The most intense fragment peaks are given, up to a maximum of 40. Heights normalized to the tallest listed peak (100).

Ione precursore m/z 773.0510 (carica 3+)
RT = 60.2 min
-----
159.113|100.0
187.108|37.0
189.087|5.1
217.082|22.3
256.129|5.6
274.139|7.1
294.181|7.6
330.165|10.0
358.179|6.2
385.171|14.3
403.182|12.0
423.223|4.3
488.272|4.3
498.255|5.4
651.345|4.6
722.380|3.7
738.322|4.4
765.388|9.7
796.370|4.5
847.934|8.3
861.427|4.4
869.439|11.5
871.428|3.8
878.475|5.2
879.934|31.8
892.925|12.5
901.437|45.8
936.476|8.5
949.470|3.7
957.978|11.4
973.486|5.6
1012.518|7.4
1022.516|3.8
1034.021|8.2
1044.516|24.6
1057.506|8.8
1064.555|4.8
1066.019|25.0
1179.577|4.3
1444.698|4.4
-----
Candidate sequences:
1) SVSELPIM(ox)HQDWLNGK(carb)EFK (fairly high)
Elemental formula: C103H157N27O32S
Precursor mass error: +4.4 ppm
Bonds covered: 13 of 18
Neutral mass: 2316.131 Da
Order taken from the database: S1-V2, P6-I7, H9-Q10, G15-K16, F18-K19
Peak labels:
- a2, 159.113
- y14(2+), 901.437
- b2, 187.108
- y17(2+), 1066.019
- int. SE, 217.082
- b4-H2O, 385.171
- y14-NH3(2+), 892.925
- b4, 403.182
- y14-CH4SO(2+), 869.439
- y15(2+), 957.978
- int. SEL, 330.165
- y6, 765.388
- y17-NH3(2+), 1057.506
- y17-CH4SO(2+), 1034.021
- y2, 294.181
- b3, 274.139
- int. PIM(ox), 358.179
- b3-H2O, 256.129
- b5-H2O, 498.255
- y7, 878.475
- int. SE-CO, 189.087
- y8, 1064.555
- y5, 651.345
- y12(2+), 796.370
- int. PIM(ox)HQD, 738.322
- y11, 1444.698
- y3, 423.223
- y9, 1179.577
- y15-NH3(2+), 949.470

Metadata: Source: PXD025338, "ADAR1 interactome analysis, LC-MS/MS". Species sampled: Homo sapiens. Sample details: strain: HEK-293T; material: cells. Proteins were subjected to digestion with trypsin. Acquired on Q Exactive with HCD.